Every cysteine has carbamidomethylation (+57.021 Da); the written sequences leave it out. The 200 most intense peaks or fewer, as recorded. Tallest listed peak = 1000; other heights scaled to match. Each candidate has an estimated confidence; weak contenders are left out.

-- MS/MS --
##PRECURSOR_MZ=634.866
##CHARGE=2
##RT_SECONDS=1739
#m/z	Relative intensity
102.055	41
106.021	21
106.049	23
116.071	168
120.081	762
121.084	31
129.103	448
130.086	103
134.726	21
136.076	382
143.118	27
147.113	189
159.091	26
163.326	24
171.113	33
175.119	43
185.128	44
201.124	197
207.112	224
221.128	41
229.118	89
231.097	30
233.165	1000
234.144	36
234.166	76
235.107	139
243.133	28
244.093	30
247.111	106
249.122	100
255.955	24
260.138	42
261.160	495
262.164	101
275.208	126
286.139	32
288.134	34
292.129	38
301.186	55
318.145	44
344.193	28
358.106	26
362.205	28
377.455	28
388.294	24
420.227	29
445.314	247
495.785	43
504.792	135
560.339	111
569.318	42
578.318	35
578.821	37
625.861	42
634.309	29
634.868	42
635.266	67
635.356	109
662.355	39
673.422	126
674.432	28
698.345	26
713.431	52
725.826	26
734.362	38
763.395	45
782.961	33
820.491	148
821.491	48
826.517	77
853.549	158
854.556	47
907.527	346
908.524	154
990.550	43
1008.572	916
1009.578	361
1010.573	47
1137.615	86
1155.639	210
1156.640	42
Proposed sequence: IFTSFLDGLKK, almost certain
Elemental formula: C61H97N13O16 | Calculated mass: 1267.7176 Da | Intensity explained: 78% | Backbone bonds with an ion: 10 of 10 | Protein: Alkyldihydroxyacetonephosphate synthase, peroxisomal (AGPS, O00116) | Location: 439-449 | Protein's organism: Homo sapiens | Order not fixed by the main ion series: none
Labelled peaks: 120.08 = imm(F), 121.08 = imm(F) isotope, 129.10 = y1-H2O, 130.09 = y1-NH3, 143.12 = internal-GL-CO, 147.11 = y1, 171.11 = internal-GL, 201.12 = internal-LD-CO, 207.11 = internal-SF-CO, 221.13 = internal-FT-CO, 229.12 = internal-LD, 233.17 = a2, 234.17 = a2 isotope, 235.11 = internal-SF, 249.12 = internal-FT, 261.16 = b2, 262.16 = b2 isotope, 275.21 = y2, 286.14 = internal-LDG, 344.19 = b3-H2O, 362.21 = b3, 388.29 = y3, 445.31 = y4, 495.79 = y9-H2O++, 504.79 = y9++, 560.34 = y5, 569.32 = y10-H2O++, 578.32 = y10++, 578.82 = y10++ isotope, 625.86 = p-H2O++, 634.87 = p++, 673.42 = y6, 820.49 = y7, 821.49 = y7 isotope, 907.53 = y8, 908.52 = y8 isotope, 990.55 = y9-H2O, 1008.57 = y9, 1009.58 = y9 isotope, 1010.57 = y9 2nd isotope, 1137.62 = y10-H2O, 1155.64 = y10, 1156.64 = y10 isotope

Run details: Taxon: Homo sapiens. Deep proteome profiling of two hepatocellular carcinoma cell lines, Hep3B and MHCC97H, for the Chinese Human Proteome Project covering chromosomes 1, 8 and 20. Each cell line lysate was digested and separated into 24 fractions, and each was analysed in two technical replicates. The sample: run type: fraction series; strain: Hep3B; material: cells; health: hepatocellular carcinoma; method: Q Exactive, data-dependent LC-MS/MS; fraction: fraction 22. Which fragmentation method? HCD.